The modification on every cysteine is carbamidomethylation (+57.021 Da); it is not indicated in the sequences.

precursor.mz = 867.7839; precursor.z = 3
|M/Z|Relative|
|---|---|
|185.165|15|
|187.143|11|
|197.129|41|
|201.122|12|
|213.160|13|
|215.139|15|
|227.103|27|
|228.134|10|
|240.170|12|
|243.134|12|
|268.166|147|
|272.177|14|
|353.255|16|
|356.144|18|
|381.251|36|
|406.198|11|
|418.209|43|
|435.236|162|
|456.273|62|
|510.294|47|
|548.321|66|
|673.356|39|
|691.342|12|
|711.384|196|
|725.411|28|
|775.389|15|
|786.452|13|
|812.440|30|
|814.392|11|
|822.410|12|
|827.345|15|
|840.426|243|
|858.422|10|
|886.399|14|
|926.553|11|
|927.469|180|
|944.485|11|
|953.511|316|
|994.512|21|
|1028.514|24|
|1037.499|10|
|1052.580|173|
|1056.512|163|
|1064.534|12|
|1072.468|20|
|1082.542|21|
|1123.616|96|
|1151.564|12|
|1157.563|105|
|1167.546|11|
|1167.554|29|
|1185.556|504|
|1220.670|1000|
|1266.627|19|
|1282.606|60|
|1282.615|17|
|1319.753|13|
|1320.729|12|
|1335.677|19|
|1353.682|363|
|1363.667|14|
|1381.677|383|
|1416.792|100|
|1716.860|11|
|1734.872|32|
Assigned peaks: 435.236 y(3) +PYR; 548.321 y(4) +I; 711.384 y(5) +Y; 840.426 y(6) +E; 953.511 y(7) +L; 1052.580 y(8) +V; 1123.616 y(9) +A; 1220.670 y(10) +P; 1416.792 y(12) +PV; 456.273 b(3) +IWR; 725.411 b(6) +PTA; 812.440 b(7) +S; 927.469 b(8) +D; 1056.512 b(9) +E; 1185.556 b(10) +E; 1282.606 b(11) +P; 1381.677 b(12) +V; 691.342 b(12)++; 775.389 b(14)++ +PA; 418.209 y(3)-NH3; 822.410 y(6)-H2O; 1064.534 y(19)-H2O++; 1167.546 b(10)-H2O; 1363.667 b(12)-H2O; 272.177 a(2); 1028.514 a(9); 1157.563 a(10); 1353.682 a(12); 185.165 internal VL-CO; 197.129 internal PV; 213.160 internal VL; 215.139 internal LE-CO; 227.103 internal EP; 243.134 internal LE; 268.166 internal VPA; 356.144 internal EEP; 381.251 internal PAVL; 406.198 internal LEY; 510.294 internal PAVLE; 673.356 internal PAVLEY
ID: IWRPTASDEEPVPAVLEYIPYR (prob. 99%)
Formula: C121H181N29O35
Monoisotopic mass: 2600.3275 Da
Precursor mass error: +0.9 ppm
Intensity explained: 93%
Backbone bonds with an ion: 15 of 21
From protein: Cocaine esterase (cocE2, A0ABY3YVW6)
Location: 31-52
Observed mass: 2600.330 Da

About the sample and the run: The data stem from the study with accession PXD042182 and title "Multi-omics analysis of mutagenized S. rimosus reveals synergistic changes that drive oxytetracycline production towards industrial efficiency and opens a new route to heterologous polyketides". Sampled organism(s): Streptomyces rimosus subsp. rimosus. Recorded for this sample: material: cells. Protein cleavage by trypsin. MS instrument: Q Exactive HF. Fragment m/z values are singly charged equivalents where a charge could be assigned, and as recorded otherwise.